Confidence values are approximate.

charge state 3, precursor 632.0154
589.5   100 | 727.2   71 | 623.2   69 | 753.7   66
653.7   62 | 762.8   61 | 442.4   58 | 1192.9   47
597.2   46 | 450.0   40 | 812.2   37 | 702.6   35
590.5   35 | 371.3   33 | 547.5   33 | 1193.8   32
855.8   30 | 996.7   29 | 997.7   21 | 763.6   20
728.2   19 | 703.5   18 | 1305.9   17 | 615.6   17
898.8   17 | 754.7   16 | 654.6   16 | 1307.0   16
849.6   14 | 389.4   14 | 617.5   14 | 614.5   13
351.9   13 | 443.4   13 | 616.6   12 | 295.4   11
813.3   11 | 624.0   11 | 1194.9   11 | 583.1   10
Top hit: ALGFPSEFFPVLFAVPR
Estimated confidence: very high
Lower-ranked matches: n/a
Theoretical neutral mass: 1893.0189 Da
Mass error: +2.9 ppm
Intensity explained: 76%
Bond coverage: 9 of 16
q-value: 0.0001
Protein: Citrate synthase (SELMODRAFT_266549, D8QQT3)
Protein positions: 419-435
Organism: Selaginella moellendorffii
Fragment annotation: y5 = 589.5, b13^2 = 727.2, y13^2 = 753.7, b12^2 = 653.7, b14^2 = 762.8, y4 = 442.4, y10 or b11 = 1192.9, y10^2 or b11^2 = 597.2, y8^2 = 450.0, b15^2 = 812.2, y6 or b7 = 702.6, y5 isotope = 590.5, y3 = 371.3, b10^2 = 547.5, y15^2 = 855.8, b9 = 996.7, b9 isotope = 997.7, b12 = 1305.9, y8 = 898.8, b12 isotope = 1307.0, b8 = 849.6, b4 = 389.4, y6^2 or b7^2 = 351.9, y4 isotope = 443.4, y5^2 = 295.4

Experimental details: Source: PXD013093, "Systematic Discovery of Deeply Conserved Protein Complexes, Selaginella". Organism of origin: Selaginella moellendorffii. Experimental condition: run type: fraction series; material: green tissue; extract: native protein extract, size exclusion chromatography; fraction: SEC fraction 26. The digest was prepared with trypsin. MS/MS acquired on Orbitrap Fusion Lumos. The fragment scans are low resolution (about ±0.5 m/z).